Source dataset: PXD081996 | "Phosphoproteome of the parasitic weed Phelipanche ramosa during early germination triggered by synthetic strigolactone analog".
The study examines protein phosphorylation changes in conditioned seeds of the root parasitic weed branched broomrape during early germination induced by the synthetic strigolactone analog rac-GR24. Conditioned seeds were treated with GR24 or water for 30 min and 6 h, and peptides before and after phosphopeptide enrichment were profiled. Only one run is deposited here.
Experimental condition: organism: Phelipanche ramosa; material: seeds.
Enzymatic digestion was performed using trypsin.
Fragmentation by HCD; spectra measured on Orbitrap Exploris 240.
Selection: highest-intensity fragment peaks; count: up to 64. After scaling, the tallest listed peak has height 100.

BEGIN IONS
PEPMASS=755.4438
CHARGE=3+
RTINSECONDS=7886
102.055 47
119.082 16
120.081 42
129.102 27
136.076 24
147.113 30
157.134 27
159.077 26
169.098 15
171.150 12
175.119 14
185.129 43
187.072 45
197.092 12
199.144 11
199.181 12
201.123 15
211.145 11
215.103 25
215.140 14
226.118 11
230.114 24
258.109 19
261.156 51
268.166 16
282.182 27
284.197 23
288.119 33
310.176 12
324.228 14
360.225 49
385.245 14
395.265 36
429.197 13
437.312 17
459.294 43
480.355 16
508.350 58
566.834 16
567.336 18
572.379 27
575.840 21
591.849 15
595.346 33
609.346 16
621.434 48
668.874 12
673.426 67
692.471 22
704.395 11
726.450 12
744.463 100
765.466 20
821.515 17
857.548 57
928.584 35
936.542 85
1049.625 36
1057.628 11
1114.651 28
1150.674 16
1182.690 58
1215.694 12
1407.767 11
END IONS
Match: APLLIIAEDITGEALATLVVNK
P(correct): 0.98
Other candidates: none close
Modified residues: none
Chemical formula: C103H178N24O32
Error: +2.5 ppm
Explained intensity: 73%
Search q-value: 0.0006
Assignments:
- imm. E, 102.055
- y1-H2O, 129.102
- y1, 147.113
- int. IA-CO, 157.134
- int. TG, 159.077
- b2, 169.098
- int. VV-CO, 171.150
- int. IA, 185.129
- int. GE, 187.072
- int. VV, 199.144
- int. PL, 211.145
- int. IT, 215.140
- int. GEA, 258.109
- y2, 261.156
- b3, 282.182
- int. TGE, 288.119
- int. PLL, 324.228
- y3, 360.225
- int. ATLV, 385.245
- b4, 395.265
- int. IAED, 429.197
- int. PLLI, 437.312
- y4, 459.294
- a5, 480.355
- b5, 508.350
- y5, 572.379
- b6, 621.434
- y6, 673.426
- b7, 692.471
- y7-H2O, 726.450
- y7, 744.463
- b8, 821.515
- y8, 857.548
- y9, 928.584
- b9, 936.542
- b10, 1049.625
- y10, 1057.628
- y11, 1114.651
- b11, 1150.674
- y12, 1215.694
- b14, 1407.767